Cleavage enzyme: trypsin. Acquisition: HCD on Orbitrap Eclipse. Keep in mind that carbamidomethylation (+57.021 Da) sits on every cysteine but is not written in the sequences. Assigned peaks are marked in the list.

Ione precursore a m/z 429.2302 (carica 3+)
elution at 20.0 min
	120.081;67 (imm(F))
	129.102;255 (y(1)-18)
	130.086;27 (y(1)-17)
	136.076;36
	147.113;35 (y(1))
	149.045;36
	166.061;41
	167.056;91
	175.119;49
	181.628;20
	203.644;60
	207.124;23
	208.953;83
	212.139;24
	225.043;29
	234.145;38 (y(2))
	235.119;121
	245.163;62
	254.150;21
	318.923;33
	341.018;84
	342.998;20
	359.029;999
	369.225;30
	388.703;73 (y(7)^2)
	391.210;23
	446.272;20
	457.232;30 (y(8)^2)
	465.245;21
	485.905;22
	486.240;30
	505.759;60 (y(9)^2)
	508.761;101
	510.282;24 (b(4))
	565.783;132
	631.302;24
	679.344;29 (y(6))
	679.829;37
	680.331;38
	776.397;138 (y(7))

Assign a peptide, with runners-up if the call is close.
FKPHPSNMISK, confident

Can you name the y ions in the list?
y1, y2, y6, y7, y8 and y9.